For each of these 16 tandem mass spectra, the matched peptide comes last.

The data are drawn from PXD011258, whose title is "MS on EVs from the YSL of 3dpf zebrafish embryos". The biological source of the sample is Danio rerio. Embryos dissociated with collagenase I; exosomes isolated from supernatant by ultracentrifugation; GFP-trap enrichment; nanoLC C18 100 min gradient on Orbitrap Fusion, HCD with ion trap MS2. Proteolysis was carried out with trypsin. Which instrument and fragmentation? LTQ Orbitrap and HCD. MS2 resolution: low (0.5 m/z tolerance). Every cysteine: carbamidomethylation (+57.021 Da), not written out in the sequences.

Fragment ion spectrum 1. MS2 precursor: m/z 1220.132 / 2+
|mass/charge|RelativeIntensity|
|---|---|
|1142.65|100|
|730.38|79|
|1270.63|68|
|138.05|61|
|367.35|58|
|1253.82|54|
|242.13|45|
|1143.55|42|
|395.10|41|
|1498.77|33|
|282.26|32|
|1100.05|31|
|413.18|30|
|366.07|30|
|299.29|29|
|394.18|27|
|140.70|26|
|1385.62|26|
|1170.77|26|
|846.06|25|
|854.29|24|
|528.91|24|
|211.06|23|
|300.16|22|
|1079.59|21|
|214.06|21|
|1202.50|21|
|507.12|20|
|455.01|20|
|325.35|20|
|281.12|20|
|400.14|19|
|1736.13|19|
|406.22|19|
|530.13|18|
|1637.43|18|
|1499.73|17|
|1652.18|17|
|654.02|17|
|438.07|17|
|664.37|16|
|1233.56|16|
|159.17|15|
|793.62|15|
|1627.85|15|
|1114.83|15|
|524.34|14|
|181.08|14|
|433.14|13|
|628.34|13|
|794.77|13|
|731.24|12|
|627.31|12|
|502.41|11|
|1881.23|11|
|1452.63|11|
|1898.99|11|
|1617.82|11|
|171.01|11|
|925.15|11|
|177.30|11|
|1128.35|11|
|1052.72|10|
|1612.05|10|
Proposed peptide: QLGLEETGLLDQPTVDAMKQPR
Match probability: 0.90
PTMs: none | Theoretical neutral mass: 2438.2475 Da | Cleavages seen: 9 of 21
Fragment assignments: 214.06 a2, 242.13 b2, 281.12 b3-H2O, 282.26 b3-NH3, 299.29 b3, 394.18 b4-H2O, 400.14 y3, 524.34 b5-NH3, 730.38 y6, 731.24 y6 M+1, 1100.05 y20++, 1142.65 y10, 1143.55 y10 M+1, 1270.63 y11, 1385.62 y12, 1498.77 y13, 1499.73 y13 M+1, 1898.99 y17

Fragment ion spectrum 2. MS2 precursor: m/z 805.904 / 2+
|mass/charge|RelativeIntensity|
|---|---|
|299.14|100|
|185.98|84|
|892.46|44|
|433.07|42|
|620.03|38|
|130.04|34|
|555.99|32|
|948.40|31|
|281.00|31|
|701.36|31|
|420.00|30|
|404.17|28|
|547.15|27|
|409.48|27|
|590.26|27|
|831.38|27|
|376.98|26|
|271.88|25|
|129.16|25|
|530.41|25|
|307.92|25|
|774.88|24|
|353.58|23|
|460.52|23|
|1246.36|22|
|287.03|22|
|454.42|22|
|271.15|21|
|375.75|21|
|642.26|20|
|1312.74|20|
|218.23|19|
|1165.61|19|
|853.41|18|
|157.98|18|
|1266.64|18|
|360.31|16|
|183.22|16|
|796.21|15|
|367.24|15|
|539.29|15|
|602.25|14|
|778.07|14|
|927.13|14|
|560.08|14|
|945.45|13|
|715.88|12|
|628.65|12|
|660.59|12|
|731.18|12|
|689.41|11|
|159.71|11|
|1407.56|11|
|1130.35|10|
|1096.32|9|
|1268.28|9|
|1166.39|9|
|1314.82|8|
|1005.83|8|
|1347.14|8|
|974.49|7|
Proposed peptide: NALFCLDSAWKSAK
Match probability: 0.99
PTMs: only the fixed ones | Theoretical neutral mass: 1609.7923 Da | Cleavages seen: 6 of 13
Fragment assignments: 129.16 y1-H2O, 130.04 y1-NH3, 157.98 a2, 185.98 b2, 218.23 y2, 271.15 a3, 281.00 b3-H2O, 287.03 y3-H2O, 299.14 b3, 433.07 y4, 602.25 y5-NH3, 701.36 b6-H2O, 892.46 y8, 974.49 b9-H2O, 1165.61 y10, 1312.74 y11, 1407.56 y12-H2O

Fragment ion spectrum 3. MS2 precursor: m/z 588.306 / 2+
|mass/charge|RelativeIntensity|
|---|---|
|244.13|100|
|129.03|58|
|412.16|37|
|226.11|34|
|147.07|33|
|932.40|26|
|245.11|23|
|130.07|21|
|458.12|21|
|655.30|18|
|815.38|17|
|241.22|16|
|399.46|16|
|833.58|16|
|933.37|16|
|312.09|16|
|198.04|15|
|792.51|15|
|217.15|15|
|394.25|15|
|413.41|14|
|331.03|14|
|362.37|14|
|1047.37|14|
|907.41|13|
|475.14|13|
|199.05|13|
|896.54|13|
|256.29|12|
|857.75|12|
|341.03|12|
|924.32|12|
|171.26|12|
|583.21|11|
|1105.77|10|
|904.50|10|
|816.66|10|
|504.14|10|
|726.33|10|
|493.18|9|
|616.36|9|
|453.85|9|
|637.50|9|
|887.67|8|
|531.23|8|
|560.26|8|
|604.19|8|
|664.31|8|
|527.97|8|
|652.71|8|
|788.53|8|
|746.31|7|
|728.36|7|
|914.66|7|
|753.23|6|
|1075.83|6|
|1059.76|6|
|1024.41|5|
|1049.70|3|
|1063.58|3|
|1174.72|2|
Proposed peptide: KDNYPQSVPK
Match probability: 0.99
PTMs: none | Theoretical neutral mass: 1174.5982 Da | Cleavages seen: 4 of 9
Fragment assignments: 129.03 y1-H2O, 147.07 y1, 226.11 b2-H2O or y2-H2O, 244.13 y2 or b2, 341.03 b3-NH3, 412.16 y4-H2O, 493.18 a4, 504.14 b4-NH3, 655.30 y6, 728.36 b6-H2O, 746.31 b6, 815.38 b7-H2O, 932.40 y8 or b8, 1047.37 y9

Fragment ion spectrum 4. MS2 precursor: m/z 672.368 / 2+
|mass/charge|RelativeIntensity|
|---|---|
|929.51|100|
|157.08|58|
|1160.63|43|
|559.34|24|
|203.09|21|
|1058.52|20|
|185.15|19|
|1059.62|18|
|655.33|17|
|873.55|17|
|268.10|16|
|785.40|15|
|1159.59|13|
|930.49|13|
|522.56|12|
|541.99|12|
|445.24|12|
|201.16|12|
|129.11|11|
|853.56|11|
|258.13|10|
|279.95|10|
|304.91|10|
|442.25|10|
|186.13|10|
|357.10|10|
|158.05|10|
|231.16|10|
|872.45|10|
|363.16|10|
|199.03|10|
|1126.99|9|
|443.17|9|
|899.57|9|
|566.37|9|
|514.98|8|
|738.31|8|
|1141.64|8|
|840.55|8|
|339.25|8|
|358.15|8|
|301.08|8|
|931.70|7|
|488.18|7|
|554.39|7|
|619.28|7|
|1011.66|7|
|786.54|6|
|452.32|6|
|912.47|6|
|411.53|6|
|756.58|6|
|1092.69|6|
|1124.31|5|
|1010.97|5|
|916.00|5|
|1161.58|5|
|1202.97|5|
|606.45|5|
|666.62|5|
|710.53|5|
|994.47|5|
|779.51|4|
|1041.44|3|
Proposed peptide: AITEGSIINVNGR
Match probability: 0.99
PTMs: none | Theoretical neutral mass: 1342.7205 Da | Cleavages seen: 5 of 12
Fragment assignments: 157.08 a2, 185.15 b2, 258.13 a3, 268.10 b3-H2O, 445.24 y4, 559.34 y5 or b6, 785.40 y7 or b8, 872.45 y8, 899.57 b9, 912.47 y9-NH3, 929.51 y9, 930.49 y9 M+1, 1041.44 y10-NH3, 1058.52 y10, 1141.64 a12 or y11-H2O, 1159.59 y11

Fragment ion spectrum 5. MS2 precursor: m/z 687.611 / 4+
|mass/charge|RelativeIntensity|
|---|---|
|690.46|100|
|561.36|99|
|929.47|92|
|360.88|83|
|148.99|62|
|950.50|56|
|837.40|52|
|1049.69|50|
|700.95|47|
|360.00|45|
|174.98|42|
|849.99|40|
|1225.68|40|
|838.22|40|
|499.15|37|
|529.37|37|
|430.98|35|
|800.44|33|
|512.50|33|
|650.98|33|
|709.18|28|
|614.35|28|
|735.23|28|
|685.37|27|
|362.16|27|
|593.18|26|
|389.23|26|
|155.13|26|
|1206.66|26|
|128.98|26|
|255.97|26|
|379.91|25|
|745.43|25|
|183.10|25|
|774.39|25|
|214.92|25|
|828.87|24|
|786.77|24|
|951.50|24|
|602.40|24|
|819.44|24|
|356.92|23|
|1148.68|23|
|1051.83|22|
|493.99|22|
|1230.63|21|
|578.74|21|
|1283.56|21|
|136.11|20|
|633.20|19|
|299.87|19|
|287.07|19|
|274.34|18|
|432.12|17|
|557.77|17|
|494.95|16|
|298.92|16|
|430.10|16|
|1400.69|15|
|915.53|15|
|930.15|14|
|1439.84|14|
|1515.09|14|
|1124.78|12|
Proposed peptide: RVNEDAEDKTAADLAVVLFETATLR
Match probability: 0.99
PTMs: none | Theoretical neutral mass: 2746.4137 Da | Cleavages seen: 15 of 24
Fragment assignments: 128.98 b2++ or a1, 174.98 y1, 389.23 y3, 499.15 b4, 529.37 b9++, 561.36 y5, 614.35 b5, 650.98 b12++, 685.37 b6, 690.46 y6, 800.44 b15++, 819.44 y7-H2O, 837.40 y7, 849.99 b16++, 929.47 b8, 950.50 y8, 951.50 y8 M+1, 1049.69 y9, 1148.68 y10, 1230.63 b23++

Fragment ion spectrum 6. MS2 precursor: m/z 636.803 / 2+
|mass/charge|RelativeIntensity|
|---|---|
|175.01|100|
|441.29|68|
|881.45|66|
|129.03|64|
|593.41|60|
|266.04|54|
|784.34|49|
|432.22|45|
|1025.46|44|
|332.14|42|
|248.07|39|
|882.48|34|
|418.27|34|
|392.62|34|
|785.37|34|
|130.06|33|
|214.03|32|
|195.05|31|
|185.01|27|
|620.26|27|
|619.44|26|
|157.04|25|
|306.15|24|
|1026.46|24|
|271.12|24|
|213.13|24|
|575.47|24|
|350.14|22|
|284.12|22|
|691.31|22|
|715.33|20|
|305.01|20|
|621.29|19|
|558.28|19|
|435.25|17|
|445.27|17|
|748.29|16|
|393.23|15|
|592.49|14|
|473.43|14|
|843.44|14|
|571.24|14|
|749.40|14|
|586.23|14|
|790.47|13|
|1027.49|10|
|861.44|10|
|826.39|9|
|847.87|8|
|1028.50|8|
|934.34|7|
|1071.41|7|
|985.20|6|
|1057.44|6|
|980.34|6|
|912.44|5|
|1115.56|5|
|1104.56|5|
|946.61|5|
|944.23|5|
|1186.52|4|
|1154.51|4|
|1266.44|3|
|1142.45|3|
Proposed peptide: SCGSPPEIVNGR
Match probability: 0.99
PTMs: only the fixed ones | Theoretical neutral mass: 1271.5928 Da | Cleavages seen: 9 of 11
Fragment assignments: 157.04 y1-H2O, 175.01 y1, 214.03 y2-H2O, 248.07 b2, 305.01 b3, 392.62 y7++, 441.29 y8++, 445.27 y4, 558.28 y5, 586.23 b6, 593.41 y11++, 715.33 b7, 784.34 y7, 881.45 y8, 882.48 y8 M+1, 1025.46 y10, 1026.46 y10 M+1

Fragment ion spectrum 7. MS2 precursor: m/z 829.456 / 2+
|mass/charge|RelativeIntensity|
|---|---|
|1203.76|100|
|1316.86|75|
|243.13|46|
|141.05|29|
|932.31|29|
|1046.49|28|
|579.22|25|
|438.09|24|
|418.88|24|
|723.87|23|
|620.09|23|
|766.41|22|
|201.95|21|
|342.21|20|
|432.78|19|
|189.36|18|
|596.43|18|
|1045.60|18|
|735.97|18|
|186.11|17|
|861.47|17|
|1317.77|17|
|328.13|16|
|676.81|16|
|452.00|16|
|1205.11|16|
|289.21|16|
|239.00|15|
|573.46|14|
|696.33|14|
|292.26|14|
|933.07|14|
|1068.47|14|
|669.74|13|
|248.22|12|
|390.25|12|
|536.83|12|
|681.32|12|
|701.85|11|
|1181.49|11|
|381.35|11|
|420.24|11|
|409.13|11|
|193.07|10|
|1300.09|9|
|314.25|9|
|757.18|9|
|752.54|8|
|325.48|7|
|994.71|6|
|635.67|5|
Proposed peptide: QNVLSAIAQLSLMGGR
Match probability: 0.99
PTMs: none | Theoretical neutral mass: 1656.8981 Da | Cleavages seen: 9 of 15
Fragment assignments: 243.13 b2, 289.21 y3, 314.25 a3, 342.21 b3, 420.24 y4, 438.09 b4-NH3, 596.43 b6-NH3, 620.09 y6, 861.47 y8, 932.31 y9, 1045.60 y10, 1203.76 y12, 1316.86 y13, 1317.77 y13 M+1

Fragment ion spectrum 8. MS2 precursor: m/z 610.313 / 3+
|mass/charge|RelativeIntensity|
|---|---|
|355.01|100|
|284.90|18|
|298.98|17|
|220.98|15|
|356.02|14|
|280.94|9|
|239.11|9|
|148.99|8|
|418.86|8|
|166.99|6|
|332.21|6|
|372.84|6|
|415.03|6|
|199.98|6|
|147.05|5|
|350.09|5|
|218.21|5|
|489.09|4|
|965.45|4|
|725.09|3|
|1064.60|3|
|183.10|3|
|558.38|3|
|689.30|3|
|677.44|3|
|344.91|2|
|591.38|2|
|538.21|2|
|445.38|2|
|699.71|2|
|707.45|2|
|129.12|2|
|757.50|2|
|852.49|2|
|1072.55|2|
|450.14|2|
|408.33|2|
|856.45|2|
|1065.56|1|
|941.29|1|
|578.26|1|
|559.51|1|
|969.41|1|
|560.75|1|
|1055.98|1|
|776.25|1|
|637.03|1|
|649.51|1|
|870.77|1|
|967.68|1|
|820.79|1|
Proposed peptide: AQTDPDHVLYMLLNAK
Match probability: 0.90
PTMs: none | Theoretical neutral mass: 1827.9189 Da | Cleavages seen: 11 of 15
Fragment assignments: 129.12 y1-H2O, 147.05 y1, 183.10 b2-NH3, 199.98 b2, 218.21 y2, 332.21 y3, 445.38 y4, 489.09 b9++, 558.38 y5, 689.30 y6, 707.45 y12++, 965.45 y8, 1064.60 y9, 1065.56 y9 M+1

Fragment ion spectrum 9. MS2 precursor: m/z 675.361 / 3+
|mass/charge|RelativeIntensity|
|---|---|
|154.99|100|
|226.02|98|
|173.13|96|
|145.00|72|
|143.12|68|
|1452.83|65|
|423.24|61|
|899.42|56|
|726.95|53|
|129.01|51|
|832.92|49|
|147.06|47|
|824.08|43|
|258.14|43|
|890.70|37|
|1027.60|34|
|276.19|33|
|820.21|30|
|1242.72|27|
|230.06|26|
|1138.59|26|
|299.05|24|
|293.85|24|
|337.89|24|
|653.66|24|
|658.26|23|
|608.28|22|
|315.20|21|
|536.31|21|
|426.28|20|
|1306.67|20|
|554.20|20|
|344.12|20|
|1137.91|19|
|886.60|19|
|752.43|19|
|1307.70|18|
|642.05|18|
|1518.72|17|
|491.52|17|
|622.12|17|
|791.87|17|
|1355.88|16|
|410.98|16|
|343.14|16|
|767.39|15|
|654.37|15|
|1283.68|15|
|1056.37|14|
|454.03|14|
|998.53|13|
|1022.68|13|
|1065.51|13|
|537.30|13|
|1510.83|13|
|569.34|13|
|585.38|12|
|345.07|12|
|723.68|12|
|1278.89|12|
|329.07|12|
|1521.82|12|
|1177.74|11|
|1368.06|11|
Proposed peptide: ATAVQTPLSQKFTDLFEK
Match probability: 0.99
PTMs: none | Theoretical neutral mass: 2023.0626 Da | Cleavages seen: 12 of 17
Fragment assignments: 145.00 a2, 147.06 y1, 173.13 b2, 258.14 y2-H2O, 276.19 y2, 315.20 a4, 343.14 b4, 423.24 y3, 426.28 b9-H2O++, 536.31 y4, 569.34 y9-H2O++, 622.12 y10++, 726.95 y12++, 752.43 y6, 899.42 y7, 1027.60 y8, 1138.59 y9-NH3, 1242.72 y10, 1355.88 y11, 1452.83 y12

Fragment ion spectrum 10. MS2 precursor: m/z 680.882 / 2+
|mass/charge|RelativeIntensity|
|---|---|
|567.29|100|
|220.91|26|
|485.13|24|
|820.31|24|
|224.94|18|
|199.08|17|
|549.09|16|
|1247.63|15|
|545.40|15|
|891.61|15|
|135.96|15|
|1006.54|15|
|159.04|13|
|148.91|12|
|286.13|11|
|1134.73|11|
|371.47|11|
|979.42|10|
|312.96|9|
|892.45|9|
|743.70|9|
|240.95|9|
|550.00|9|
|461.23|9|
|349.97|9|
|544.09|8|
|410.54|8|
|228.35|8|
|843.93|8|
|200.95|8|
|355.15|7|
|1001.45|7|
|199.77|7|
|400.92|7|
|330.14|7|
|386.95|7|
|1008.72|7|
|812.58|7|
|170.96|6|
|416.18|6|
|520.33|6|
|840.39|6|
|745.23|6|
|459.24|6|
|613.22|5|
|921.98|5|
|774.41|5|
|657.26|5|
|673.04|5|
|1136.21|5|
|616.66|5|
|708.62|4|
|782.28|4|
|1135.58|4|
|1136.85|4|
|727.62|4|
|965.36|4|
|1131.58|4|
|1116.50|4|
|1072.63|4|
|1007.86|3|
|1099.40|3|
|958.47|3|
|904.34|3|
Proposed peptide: LIQDAYLSKPGR
Match probability: 0.99
PTMs: none | Theoretical neutral mass: 1359.7510 Da | Cleavages seen: 8 of 11
Fragment assignments: 135.96 Imm-Y, 199.08 a2, 355.15 b3, 544.09 y5, 657.26 y6, 820.31 y7, 891.61 y8, 892.45 y8 M+1, 904.34 b8, 1006.54 y9, 1116.50 y10-H2O, 1134.73 y10, 1135.58 y10 M+1, 1247.63 y11

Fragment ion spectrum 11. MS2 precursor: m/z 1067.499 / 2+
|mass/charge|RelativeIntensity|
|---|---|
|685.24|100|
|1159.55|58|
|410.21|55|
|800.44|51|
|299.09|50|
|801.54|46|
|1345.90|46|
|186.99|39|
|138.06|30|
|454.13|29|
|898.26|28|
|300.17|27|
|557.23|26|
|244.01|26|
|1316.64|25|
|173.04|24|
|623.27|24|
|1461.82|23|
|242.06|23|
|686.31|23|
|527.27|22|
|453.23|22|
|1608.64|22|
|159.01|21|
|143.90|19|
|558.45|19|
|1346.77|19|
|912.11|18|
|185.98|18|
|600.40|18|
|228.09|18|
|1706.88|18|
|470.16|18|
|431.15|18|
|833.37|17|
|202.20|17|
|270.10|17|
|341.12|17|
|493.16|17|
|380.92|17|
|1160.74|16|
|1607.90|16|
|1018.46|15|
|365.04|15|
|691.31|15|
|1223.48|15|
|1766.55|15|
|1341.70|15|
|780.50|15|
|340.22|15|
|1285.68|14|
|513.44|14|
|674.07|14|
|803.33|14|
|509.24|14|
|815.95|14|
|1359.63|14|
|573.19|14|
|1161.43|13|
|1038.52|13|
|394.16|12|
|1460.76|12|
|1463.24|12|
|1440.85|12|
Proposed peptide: EGIQVFDWPFDDGASPPTR
Match probability: 0.99
PTMs: none | Theoretical neutral mass: 2132.9803 Da | Cleavages seen: 10 of 18
Fragment assignments: 186.99 b2, 410.21 b4-H2O, 453.23 y4-NH3, 470.16 y4, 509.24 b5-H2O, 527.27 b5, 557.23 y5, 685.24 y7, 686.31 y7 M+1, 800.44 y8, 1159.55 y11, 1160.74 y11 M+1, 1316.64 b11-H2O, 1345.90 y12, 1346.77 y12 M+1, 1460.76 y13, 1607.90 y14, 1706.88 y15

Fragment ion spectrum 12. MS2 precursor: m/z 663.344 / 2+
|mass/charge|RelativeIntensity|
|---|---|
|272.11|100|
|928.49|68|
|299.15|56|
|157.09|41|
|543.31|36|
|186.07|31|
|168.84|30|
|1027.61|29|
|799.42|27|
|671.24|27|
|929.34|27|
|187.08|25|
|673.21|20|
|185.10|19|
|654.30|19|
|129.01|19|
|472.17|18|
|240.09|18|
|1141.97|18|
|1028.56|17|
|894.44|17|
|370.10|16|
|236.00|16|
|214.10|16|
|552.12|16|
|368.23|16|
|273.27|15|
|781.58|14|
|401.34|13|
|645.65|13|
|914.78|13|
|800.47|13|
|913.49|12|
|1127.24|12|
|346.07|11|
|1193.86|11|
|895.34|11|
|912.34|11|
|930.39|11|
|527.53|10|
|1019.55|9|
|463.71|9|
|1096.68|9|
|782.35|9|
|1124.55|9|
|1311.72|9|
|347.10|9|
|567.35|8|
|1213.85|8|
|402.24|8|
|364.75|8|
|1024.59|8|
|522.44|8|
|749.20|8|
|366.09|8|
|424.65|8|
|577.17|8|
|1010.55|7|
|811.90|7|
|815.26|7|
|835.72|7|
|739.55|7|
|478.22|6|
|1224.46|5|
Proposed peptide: LANVEQQAAEPR
Match probability: 0.99
PTMs: none | Theoretical neutral mass: 1324.6735 Da | Cleavages seen: 9 of 11
Fragment assignments: 157.09 a2, 185.10 b2, 272.11 y2, 299.15 b3, 370.10 a4, 401.34 y3, 472.17 y4, 543.31 y5, 671.24 y6, 799.42 y7, 800.47 y7 M+1, 928.49 y8, 929.34 y8 M+1, 1010.55 y9-NH3, 1027.61 y9, 1028.56 y9 M+1, 1124.55 y10-NH3

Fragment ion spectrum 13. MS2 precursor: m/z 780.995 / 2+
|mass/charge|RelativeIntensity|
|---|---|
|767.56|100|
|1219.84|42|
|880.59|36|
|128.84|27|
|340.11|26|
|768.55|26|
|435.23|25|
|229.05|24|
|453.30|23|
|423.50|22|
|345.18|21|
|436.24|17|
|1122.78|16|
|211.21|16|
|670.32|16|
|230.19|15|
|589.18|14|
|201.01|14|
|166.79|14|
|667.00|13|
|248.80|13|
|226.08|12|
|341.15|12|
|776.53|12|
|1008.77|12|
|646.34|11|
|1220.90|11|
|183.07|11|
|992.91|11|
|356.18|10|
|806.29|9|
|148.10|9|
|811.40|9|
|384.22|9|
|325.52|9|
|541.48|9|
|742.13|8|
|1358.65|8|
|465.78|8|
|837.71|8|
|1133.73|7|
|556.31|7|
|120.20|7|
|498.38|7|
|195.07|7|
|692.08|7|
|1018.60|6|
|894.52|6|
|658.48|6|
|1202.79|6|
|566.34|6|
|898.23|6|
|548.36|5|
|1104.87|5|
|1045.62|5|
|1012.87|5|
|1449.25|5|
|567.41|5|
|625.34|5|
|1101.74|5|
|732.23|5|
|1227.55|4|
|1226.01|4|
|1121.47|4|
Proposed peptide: IDLPNKLPVLLLGR
Match probability: 0.99
PTMs: none | Theoretical neutral mass: 1559.9763 Da | Cleavages seen: 7 of 13
Fragment assignments: 201.01 a2, 211.21 b2-H2O, 229.05 b2, 345.18 y3, 384.22 y7++, 667.00 y12++, 767.56 y7, 768.55 y7 M+1, 776.53 b7-H2O, 880.59 y8, 1008.77 y9, 1122.78 y10, 1202.79 y11-NH3, 1219.84 y11, 1220.90 y11 M+1

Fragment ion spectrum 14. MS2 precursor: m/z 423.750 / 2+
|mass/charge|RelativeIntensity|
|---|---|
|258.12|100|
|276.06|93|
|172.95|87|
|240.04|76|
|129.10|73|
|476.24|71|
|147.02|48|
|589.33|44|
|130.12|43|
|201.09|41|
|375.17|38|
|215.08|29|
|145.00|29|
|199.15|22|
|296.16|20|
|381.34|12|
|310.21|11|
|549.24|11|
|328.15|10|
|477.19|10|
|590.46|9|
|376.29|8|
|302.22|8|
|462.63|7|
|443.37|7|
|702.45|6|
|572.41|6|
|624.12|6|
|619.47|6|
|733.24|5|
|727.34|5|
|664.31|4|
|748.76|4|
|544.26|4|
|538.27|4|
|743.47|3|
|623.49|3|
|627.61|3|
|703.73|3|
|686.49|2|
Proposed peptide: GSLLTVEK
Match probability: 0.99
PTMs: none | Theoretical neutral mass: 845.4858 Da | Cleavages seen: 6 of 7
Fragment assignments: 129.10 y1-H2O, 145.00 b2, 147.02 y1, 240.04 b3-H2O, 258.12 b3, 276.06 y2, 375.17 y3, 376.29 y3 M+1, 476.24 y4, 477.19 y4 M+1, 589.33 y5, 590.46 y5 M+1, 702.45 y6

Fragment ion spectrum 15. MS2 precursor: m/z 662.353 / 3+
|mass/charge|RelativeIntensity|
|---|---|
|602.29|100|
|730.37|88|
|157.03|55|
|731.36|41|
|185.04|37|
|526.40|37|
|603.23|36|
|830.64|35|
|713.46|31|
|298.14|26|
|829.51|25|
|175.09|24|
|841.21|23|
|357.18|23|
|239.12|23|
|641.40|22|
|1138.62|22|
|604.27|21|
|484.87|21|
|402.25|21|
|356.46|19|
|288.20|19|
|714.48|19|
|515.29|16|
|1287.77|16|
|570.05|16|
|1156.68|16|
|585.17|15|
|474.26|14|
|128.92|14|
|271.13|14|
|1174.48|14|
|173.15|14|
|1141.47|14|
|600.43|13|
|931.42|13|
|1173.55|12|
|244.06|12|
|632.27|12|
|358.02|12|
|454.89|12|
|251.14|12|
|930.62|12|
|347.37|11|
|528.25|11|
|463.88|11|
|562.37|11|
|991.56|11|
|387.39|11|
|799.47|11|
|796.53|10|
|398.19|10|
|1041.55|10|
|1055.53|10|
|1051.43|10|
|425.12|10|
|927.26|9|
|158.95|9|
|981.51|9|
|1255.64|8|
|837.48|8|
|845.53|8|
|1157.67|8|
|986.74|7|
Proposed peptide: SPIYTHLNETVQGASVIR
Match probability: 0.99
PTMs: none | Theoretical neutral mass: 1984.0378 Da | Cleavages seen: 13 of 17
Fragment assignments: 157.03 a2 or y1-H2O, 175.09 y1, 185.04 b2, 271.13 y2-NH3, 288.20 y2, 298.14 b3, 387.39 y3, 463.88 b8++, 474.26 y4, 528.25 b9++ or y5-NH3, 562.37 b5, 602.29 y6, 603.23 y6 M+1, 730.37 y7, 731.36 y7 M+1, 829.51 y8, 930.62 y9, 1041.55 y10-H2O, 1055.53 b9, 1173.55 y11, 1255.64 b11

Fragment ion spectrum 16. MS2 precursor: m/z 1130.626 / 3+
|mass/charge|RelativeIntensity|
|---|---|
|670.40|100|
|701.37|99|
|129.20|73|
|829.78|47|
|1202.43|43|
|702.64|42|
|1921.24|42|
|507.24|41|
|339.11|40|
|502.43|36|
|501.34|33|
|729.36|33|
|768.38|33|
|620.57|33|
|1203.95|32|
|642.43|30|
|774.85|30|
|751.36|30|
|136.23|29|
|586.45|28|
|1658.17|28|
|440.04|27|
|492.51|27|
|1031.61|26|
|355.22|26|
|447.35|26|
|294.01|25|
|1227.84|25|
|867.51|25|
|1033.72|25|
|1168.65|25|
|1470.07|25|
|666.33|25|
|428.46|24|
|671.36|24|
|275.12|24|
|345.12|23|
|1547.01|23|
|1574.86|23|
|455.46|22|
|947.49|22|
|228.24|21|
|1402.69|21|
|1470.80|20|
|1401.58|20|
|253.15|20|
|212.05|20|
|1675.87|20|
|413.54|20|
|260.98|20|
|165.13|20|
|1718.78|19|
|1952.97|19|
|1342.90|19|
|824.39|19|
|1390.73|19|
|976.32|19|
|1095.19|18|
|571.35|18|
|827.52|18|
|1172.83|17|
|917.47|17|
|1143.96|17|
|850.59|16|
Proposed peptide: RTTVLVKNEESLVFVQTDKPIYKPEQTVK
Match probability: 0.90
PTMs: none | Theoretical neutral mass: 3388.8606 Da | Cleavages seen: 6 of 28
Fragment assignments: 129.20 a1 or y1-H2O, 136.23 Imm-Y, 228.24 y2-H2O, 571.35 b5, 642.43 a6, 670.40 b6, 671.36 b6 M+1, 701.37 y6, 1202.43 y10, 1547.01 y13, 1921.24 y16